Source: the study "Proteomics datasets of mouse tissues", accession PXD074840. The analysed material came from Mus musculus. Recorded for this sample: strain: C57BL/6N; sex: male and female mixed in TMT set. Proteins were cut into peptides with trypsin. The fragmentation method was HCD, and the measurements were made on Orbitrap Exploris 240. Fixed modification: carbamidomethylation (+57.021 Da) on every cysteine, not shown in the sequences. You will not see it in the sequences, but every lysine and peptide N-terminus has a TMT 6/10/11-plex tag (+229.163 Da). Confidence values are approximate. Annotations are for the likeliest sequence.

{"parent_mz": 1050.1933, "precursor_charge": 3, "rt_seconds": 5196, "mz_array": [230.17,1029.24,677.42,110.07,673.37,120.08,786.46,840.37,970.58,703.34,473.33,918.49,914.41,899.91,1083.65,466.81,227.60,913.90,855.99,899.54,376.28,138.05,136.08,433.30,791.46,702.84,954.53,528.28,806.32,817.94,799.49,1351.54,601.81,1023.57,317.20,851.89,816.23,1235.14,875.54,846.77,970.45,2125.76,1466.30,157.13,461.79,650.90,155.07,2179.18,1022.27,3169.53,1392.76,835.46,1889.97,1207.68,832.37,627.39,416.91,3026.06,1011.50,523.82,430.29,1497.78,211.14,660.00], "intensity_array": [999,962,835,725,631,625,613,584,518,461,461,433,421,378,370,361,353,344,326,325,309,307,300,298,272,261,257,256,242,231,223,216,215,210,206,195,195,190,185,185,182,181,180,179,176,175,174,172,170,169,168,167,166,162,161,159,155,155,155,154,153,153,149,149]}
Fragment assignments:
m/z 376.28: y(1) +K
m/z 433.30: y(2) +G
m/z 677.42: y(4) +PF
m/z 791.46: y(5) +N
m/z 954.53: y(6) +Y
m/z 918.49: b(6)
m/z 528.28: b(7) 2+ +H
m/z 601.81: b(8) 2+ +F
m/z 702.84: b(10) 2+ +SD
m/z 840.37: b(12) 2+ +CD
m/z 913.90: b(13) 2+ +F
m/z 970.45: b(14) 2+ +L
m/z 110.07: Imm-H
m/z 120.08: Imm-F
m/z 136.08: Imm-Y
m/z 230.17: whole tag
m/z 914.41: b(13) 2+ 13C
Potential peptides:
#1 VNNVFDHFSDCDFLAALYNPFGK, firm, 99%
PTMs: only the fixed ones
Formula: C140[13C]8H212N32[15N]2O40S
Mass error: +1.6 ppm
Share of listed intensity explained: 38%
Cleavages seen: 12 of 22
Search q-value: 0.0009
Taxon: Mus musculus